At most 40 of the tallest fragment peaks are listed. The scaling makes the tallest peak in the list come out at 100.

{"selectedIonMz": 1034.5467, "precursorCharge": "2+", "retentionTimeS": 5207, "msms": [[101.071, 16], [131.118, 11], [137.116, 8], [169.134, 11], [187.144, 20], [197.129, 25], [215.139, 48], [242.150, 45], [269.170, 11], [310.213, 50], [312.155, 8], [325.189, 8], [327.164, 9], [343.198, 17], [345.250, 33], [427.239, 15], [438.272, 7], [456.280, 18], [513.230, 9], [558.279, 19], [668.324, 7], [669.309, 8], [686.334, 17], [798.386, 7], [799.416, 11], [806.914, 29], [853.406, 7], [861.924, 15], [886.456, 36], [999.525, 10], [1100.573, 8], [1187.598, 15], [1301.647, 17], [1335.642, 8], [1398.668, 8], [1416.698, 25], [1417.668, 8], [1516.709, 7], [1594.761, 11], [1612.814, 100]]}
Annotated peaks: immonium Q 101.071 | y1-18 137.116 | a2 187.144 | b2-18 197.129 | b2 215.139 | int(LQ) 242.150 | y2 269.170 | b3-18 310.213 | int(PVD) 312.155 | int(QPV) 325.189 | int(TLQ) 343.198 | y4 427.239 | b4-18 438.272 | b4 456.280 | int(PVDNS) 513.230 | y5 558.279 | y6-18 668.324 | y6-17 669.309 | y6 686.334 | y15-17^2 798.386 | y7 799.416 | y15^2 806.914 | y16-18^2 861.924 | y8 886.456 | y9 999.525 | y10 1100.573 | y11 1187.598 | y12 1301.647 | y13-18 1398.668 | y13 1416.698 | y15 1612.814
Peptide: LTLQPVDNSTISLQMGTNK(+8)
Certainty: 0.99
PTMs: a heavy SILAC label on K19; Calculated monoisotopic mass: 2067.0762 Da; Precursor mass error: +1.3 ppm; Intensity explained: 86%; Bond coverage: 13 of 18; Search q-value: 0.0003; From protein: Calponin-3 (CNN3, Q15417); Position in protein: 233-251; Observed mass: 2067.079 Da

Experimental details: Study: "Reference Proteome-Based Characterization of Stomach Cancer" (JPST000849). Sample origin: Homo sapiens. enzyme=trypsin. Acquisition details: instrument Q Exactive, fragmentation HCD.